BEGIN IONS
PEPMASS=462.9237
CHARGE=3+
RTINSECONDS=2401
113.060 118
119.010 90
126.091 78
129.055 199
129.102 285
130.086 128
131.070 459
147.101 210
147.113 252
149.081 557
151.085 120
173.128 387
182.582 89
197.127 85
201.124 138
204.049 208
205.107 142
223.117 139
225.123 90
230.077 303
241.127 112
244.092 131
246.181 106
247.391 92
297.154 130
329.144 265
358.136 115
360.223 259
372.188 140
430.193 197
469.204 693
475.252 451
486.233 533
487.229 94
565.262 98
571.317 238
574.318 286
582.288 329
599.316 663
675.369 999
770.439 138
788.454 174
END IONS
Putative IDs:
  KDQNILTVDNVK, 99%
Modified residues: none | Mass error: -1.6 ppm | Bond coverage: 9 of 11 | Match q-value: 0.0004 | Protein match: UDP-glucose:glycoprotein glucosyltransferase 2 (UGGT2, Q9NYU1) | Order not fixed by the main ion series: K1-Q3
Labelled peaks: 147.11 (y1 +K) | 246.18 (y2 +V) | 360.22 (y3 +N) | 475.25 (y4 +D) | 574.32 (y5 +V) | 675.37 (y6 +T) | 788.45 (y7 +L) | 372.19 (b3 +KDQ) | 486.23 (b4 +N) | 599.32 (b5 +I) | 129.10 (y1-H2O) | 130.09 (y1-NH3) | 770.44 (y7-H2O) | 469.20 (b4-NH3) | 582.29 (b5-NH3) | 571.32 (a5) | 173.13 (int. TV-CO) | 201.12 (int. TV) | 230.08 (int. DN) | 244.09 (int. DQ) | 329.14 (int. VDN) | 358.14 (int. DQN) | 430.19 (int. TVDN)

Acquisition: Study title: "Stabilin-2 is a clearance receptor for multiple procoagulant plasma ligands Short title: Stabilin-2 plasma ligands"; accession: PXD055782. Taxon: Homo sapiens. Sample details: material: cultured cells incubated with human plasma; treatment: human plasma and biotin (TurboID proximity labeling); extract: streptavidin pull-down of biotinylated proteins. Protein cleavage by trypsin. Tandem mass spectra were obtained on Q Exactive by means of HCD fragmentation.